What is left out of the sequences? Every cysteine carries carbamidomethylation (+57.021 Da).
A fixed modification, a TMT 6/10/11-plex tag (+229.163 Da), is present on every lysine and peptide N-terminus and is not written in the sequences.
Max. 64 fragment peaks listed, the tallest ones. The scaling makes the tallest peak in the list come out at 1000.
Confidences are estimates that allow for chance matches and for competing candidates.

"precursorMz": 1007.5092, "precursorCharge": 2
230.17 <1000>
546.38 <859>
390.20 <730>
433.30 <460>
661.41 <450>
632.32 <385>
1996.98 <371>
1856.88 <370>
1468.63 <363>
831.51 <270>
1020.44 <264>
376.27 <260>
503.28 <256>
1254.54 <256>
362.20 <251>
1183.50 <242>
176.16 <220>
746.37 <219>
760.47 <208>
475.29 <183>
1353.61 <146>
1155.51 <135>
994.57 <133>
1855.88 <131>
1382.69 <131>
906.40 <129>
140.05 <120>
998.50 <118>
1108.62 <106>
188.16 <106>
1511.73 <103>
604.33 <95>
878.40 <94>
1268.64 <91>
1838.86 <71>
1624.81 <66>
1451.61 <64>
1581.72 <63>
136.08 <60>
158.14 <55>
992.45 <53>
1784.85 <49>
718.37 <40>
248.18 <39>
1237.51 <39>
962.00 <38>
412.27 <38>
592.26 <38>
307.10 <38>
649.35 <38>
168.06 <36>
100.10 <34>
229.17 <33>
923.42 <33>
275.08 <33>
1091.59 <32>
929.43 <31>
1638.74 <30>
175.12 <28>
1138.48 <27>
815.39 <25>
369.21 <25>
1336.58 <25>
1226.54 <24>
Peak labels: 136.08 immonium Y, 230.17 whole tag, 275.08 int(NC), 362.20 a1, 376.27 y1, 390.20 b1, 433.30 y2, 475.29 a2, 503.28 b2, 546.38 y3, 604.33 a3, 632.32 b3, 661.41 y4, 718.37 a4, 746.37 b4, 760.47 y5, 831.51 y6, 878.40 a5, 906.40 b5, 992.45 a6, 994.57 y7, 998.50 p-H2O++, 1020.44 b6, 1091.59 y8-NH3, 1108.62 y8, 1155.51 a7, 1183.50 b7, 1226.54 a8, 1237.51 b8-NH3, 1254.54 b8, 1268.64 y9, 1336.58 b9-NH3, 1353.61 b9, 1382.69 y10, 1451.61 b10-NH3, 1468.63 b10, 1511.73 y11, 1581.72 b11, 1624.81 y12, 1638.74 b12
Potential peptides: {"CIENCNYAVDLGK": "99%"}
PTMs: only the fixed ones
Mass error: -1.3 ppm
Source protein: Uncharacterized protein (NEMVEDRAFT_v1g167354, A7S7E1)
Taxon: Nematostella vectensis
Measured neutral mass: 2013.004 Da
Residues whose order the peaks leave open: none

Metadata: Sampled organism(s): Nematostella vectensis. Sample details: material: decellularized mesoglea (extracellular matrix). The digest was prepared with trypsin. For these measurements the instrument was Q Exactive.